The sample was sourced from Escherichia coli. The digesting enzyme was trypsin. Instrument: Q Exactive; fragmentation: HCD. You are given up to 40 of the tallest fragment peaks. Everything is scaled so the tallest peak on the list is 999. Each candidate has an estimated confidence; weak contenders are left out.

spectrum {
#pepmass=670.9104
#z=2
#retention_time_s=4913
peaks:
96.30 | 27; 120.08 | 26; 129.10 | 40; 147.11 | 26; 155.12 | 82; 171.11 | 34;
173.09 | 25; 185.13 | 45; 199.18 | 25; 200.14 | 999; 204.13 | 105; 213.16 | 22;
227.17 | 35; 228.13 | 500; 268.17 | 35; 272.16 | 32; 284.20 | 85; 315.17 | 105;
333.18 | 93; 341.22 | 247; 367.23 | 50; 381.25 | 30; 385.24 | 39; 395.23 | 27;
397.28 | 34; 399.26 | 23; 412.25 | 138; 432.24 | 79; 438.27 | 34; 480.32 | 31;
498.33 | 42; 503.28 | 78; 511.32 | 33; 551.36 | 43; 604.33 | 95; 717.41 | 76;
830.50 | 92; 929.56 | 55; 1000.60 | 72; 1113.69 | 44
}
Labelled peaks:
- 147.11: y1 +K
- 204.13: y2 +G
- 333.18: y3 +E
- 432.24: y4 +V
- 503.28: y5 +A
- 604.33: y6 +T
- 717.41: y7 +L
- 830.50: y8 +L
- 929.56: y9 +V
- 1000.60: y10 +A
- 1113.69: y11 +L
- 228.13: b2 +(+57.02)-GL
- 341.22: b3 +L
- 412.25: b4 +A
- 511.32: b5 +V
- 129.10: y1-H2O
- 315.17: y3-H2O
- 200.14: a2
- 171.11: internal-AV
- 173.09: internal-TA
- 185.13: internal-LA
- 199.18: internal-LL-CO
- 213.16: internal-VL
- 227.17: internal-LL
- 272.16: internal-TAV
- 284.20: internal-LAV
- 385.24: internal-LTAV
- 397.28: internal-LLAV
- 399.26: internal-LLTA
Sequence: (+57.02)-GLLAVLLTAVEGK (prob. 70%)
Neutral mass: 1339.806 Da